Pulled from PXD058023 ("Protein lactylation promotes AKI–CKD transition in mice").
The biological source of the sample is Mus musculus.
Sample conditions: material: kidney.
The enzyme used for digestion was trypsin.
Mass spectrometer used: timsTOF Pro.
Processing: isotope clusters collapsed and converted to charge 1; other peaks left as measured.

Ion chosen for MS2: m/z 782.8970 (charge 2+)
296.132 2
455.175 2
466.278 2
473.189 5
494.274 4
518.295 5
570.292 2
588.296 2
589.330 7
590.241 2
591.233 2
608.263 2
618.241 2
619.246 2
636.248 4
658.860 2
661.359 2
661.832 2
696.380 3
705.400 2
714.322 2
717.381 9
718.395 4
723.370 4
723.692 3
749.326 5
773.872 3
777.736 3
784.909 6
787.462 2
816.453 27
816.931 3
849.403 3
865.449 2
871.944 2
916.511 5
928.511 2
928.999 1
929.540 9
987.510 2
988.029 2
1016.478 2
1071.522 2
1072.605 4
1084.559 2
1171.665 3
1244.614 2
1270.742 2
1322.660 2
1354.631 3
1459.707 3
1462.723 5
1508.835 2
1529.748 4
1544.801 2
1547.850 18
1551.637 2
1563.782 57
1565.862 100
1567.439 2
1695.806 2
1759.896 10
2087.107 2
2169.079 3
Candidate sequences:
1) EIDDYIVQAK[+86.0368]ER (90%)
Precursor mass error: +0.9 ppm
Intensity explained: 21%
Cleavages seen: 7 of 11
From protein: Receptor expression-enhancing protein 3 (Reep3, Q99KK1)
Species: Mus musculus
Neutral mass: 1563.779 Da
Peak assignments: 455.18 is b4-18 | 473.19 is b4 | 518.30 is y3 | 589.33 is y4 | 618.24 is b5-18 | 636.25 is b5 | 661.83 is y10(2+) | 717.38 is y5 | 749.33 is b6 | 816.45 is y6 | 929.54 is y7 | 1244.61 is b10-17 | 1322.66 is y10